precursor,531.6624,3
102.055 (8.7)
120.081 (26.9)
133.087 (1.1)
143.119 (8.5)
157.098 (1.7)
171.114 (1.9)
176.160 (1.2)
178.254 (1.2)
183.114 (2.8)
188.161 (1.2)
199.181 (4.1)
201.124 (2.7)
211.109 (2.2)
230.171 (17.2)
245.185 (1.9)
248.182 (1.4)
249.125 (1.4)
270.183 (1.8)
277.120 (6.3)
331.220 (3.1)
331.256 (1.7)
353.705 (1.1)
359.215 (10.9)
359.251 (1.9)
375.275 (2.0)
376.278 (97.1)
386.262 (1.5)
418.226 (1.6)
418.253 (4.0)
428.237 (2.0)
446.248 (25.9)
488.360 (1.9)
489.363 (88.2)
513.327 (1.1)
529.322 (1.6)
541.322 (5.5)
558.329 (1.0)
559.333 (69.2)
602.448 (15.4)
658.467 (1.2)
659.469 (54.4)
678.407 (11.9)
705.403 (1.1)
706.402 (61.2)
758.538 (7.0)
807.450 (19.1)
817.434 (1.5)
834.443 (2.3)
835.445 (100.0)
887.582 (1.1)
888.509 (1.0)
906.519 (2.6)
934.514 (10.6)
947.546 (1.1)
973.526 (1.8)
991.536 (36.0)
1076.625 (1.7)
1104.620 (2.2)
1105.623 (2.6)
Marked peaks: 376.278 -> y1; 489.363 -> y2; 245.185 -> y2^2; 602.448 -> y3; 659.469 -> y4; 758.538 -> y5; 887.582 -> y6; 359.215 -> b1; 446.248 -> b2; 559.333 -> b3; 706.402 -> b4; 835.445 -> b5; 934.514 -> b6; 991.536 -> b7; 1104.620 -> b8; 359.251 -> y1-NH3; 428.237 -> b2-H2O; 541.322 -> b3-H2O; 817.434 -> b5-H2O; 973.526 -> b7-H2O; 331.220 -> a1; 418.253 -> a2; 678.407 -> a4; 807.450 -> a5; 906.519 -> a6; 1076.625 -> a8; 143.119 -> GL-CO internal; 157.098 -> VG internal; 171.114 -> GL internal; 183.114 -> SL-H2O internal; 201.124 -> SL internal; 249.125 -> FE-CO internal; 270.183 -> VGL internal; 277.120 -> FE internal; 102.055 -> Imm-E; 120.081 -> Imm-F; 230.171 -> cleaved tag; 1105.623 -> b8 13C
Interpretation: [+229.1629]-ESLFEVGLIK[+229.1629] - 99%
Modifications: a TMT 6/10/11-plex tag on the N-terminus and a TMT 6/10/11-plex tag on K10; Formula: C69[13C]8H127N13[15N]2O20; Mass error: +3.9 ppm; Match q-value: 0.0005; Protein match: Large ribosomal subunit protein uL15 (rplO, B8G1Y5); Position in protein: 95-104; Species: Desulfitobacterium hafniense; Peptide ends: one end was not made by the enzyme

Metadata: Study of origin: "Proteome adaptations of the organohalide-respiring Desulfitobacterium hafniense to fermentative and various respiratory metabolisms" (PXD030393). The biological source of the sample is Desulfitobacterium hafniense DCB-2. The sample: strain: DCB-2; material: cells; extract: OFF-Gel peptide fraction; fraction: 02. Peptides were generated by digestion with trypsin. Instrument: Orbitrap Fusion Lumos; fragmentation: HCD.